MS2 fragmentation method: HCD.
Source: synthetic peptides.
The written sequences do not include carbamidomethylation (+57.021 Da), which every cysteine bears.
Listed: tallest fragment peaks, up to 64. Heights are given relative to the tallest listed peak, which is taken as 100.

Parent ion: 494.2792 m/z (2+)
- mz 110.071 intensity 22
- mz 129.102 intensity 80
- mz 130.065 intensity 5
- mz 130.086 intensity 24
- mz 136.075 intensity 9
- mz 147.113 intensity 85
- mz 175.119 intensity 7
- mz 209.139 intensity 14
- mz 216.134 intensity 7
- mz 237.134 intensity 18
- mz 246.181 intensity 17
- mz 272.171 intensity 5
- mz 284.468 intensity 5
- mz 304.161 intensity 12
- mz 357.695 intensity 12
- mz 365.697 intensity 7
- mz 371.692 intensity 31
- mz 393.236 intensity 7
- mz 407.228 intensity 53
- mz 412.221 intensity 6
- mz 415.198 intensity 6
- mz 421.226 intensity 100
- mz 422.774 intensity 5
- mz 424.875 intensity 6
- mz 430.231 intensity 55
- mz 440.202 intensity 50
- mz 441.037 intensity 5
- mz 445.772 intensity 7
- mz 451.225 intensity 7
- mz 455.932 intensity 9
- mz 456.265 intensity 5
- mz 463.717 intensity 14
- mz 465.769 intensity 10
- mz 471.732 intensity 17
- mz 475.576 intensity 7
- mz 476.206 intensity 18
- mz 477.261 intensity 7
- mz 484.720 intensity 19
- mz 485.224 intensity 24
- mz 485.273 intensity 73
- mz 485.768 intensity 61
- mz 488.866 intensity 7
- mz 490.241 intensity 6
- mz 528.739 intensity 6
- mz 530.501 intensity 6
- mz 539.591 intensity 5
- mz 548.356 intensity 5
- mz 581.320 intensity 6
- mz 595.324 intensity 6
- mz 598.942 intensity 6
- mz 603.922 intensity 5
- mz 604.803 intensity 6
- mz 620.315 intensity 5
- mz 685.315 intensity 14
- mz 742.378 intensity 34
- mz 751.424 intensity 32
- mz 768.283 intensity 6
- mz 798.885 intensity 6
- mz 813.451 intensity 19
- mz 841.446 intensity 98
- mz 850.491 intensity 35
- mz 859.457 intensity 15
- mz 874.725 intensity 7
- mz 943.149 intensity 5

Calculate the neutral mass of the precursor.
A neutral mass of 986.544 Da follows from (m/z − 1.00728) × 2.

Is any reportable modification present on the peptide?
The answer is no.

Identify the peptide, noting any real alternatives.
HVRYWVK
Assignment confidence: fairly high

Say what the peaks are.
* 147.113 = y1
* 246.181 = y2
* 595.324 = y4
* 751.424 = y5
* 850.491 = y6
* 237.134 = b2
* 393.236 = b3
* 742.378 = b5
* 371.692 = b5²⁺
* 841.446 = b6
* 421.226 = b6²⁺
* 129.102 = y1-H2O
* 130.086 = y1-NH3
* 412.221 = b6-H2O²⁺
* 209.139 = a2
* 813.451 = a6
* 485.273 = precursor-H2O²⁺
* 485.768 = precursor-NH3²⁺
* 110.071 = immonium H
* 136.075 = immonium Y

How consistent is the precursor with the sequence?
The m/z calculates to 494.2798, so the error is -1.2 ppm.

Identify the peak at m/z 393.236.
The ion b3 gives the peak at m/z 393.236; it corresponds to the first 3 residues (HVR), charge 1+.